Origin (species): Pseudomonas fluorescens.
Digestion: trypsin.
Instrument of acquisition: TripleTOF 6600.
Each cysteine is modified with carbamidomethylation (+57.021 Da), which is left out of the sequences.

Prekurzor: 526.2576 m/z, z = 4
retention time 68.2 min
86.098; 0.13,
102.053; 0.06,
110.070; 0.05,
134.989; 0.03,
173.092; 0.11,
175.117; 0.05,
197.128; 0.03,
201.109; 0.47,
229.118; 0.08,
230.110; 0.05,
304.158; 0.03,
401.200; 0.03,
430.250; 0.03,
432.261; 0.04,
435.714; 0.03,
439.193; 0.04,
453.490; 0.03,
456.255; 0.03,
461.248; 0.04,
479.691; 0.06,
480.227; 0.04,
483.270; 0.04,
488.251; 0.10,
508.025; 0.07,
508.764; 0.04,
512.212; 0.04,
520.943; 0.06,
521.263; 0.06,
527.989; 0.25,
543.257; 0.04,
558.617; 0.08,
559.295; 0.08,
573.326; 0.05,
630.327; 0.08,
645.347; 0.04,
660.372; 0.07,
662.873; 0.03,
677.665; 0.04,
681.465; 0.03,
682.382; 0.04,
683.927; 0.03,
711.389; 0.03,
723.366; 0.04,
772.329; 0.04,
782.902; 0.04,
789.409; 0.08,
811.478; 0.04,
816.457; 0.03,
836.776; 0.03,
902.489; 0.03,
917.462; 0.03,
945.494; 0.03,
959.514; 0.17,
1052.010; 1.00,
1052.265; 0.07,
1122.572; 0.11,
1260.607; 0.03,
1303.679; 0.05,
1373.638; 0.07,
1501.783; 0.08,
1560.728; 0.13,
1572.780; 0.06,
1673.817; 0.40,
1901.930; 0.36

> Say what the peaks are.
immonium L/I 86.10; immonium H 110.07; a2 173.09; y1 175.12; y2 304.16; y3 432.26; y14(3+) 558.62; y10(2+) 630.33; y5 660.37; y17(3+) 677.67; y12(2+) 723.37; y6 789.41; y7 902.49; y8 959.51; y9 1122.57; y13 1560.73; y14 1673.82; y16 1901.93

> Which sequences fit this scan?
AEDILDADHYGLEEVKER (confidence 99%)

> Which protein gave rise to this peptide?
Lon protease (lon, Q9KHS7), residues 312 to 329; it is shared, with other genes numbering 2.